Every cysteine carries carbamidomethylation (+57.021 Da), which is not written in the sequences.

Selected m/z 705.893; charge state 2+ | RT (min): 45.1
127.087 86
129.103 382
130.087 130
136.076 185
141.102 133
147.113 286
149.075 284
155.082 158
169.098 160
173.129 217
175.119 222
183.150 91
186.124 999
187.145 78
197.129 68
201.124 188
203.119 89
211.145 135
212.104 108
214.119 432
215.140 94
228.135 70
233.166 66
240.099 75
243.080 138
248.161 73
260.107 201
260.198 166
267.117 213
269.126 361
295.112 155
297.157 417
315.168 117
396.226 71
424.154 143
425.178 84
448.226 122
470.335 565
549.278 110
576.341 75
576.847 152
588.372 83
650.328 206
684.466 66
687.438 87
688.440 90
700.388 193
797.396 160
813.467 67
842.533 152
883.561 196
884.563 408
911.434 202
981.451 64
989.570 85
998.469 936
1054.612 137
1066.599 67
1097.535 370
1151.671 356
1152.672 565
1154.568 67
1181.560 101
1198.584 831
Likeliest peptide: MQPGNPVVQLSLK
Confidence in the match: fairly confident
Mods: none; Calculated mass: 1409.7701 Da; Share of listed intensity explained: 17%; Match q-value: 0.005; Residues whose order the peaks leave open: M1-Q2, G4-N5, P6-V7, Q9-S11
Fragment assignments: y1 at 147.113, y2 at 260.198, y5 at 588.372, y6 at 687.438, y8 at 883.561, y10 at 1054.612, y11 at 1151.671, y11(2+) at 576.341, b2 at 260.107, y1-H2O at 129.103, y1-NH3 at 130.087, b2-NH3 at 243.080

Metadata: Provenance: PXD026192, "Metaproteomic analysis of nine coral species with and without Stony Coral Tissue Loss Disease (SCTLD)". Sample conditions: organism: Pseudodiploria clivosa; material: coral nubbin (tissue with skeleton). Digestion enzyme: trypsin. What were the spectra measured on? Orbitrap Fusion Lumos.